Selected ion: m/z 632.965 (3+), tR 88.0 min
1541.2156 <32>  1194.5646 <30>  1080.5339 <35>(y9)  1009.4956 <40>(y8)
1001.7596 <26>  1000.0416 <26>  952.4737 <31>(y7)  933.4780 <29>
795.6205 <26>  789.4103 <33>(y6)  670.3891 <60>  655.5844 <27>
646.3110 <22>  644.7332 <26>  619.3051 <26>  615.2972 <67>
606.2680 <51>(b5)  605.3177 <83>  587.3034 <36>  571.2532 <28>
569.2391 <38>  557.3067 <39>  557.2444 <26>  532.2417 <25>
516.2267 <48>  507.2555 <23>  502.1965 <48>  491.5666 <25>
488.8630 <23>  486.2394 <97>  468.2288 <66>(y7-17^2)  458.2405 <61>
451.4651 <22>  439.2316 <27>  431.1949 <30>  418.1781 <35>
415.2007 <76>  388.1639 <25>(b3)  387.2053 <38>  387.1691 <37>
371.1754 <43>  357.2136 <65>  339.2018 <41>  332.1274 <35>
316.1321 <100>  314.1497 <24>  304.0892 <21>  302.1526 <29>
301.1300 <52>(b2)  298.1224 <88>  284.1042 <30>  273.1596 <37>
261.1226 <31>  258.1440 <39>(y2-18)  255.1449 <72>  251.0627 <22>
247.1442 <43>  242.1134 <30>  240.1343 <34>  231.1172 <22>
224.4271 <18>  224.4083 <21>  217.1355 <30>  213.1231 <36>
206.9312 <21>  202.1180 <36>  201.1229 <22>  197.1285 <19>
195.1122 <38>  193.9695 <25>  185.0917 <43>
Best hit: YHSAFPNAGYDELREK, probability 99%
Modified residues: none; Formula: C85H121N23O27; Intensity explained: 14%; Bond coverage: 7 of 15; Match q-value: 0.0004; Taxon: Chlorobaculum tepidum; Observed mass: 1895.873 Da; Order not fixed by the main ion series: Y1-H2, A4-F5, P6-N7, D11-K16

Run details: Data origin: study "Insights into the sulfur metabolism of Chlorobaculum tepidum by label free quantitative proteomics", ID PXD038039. The origin of the sample is Chlorobaculum tepidum TLS. The sample: material: whole cell lysate; time: 40 hours post incubation. Enzyme used for proteolysis: trypsin. Fragmentation type: HCD.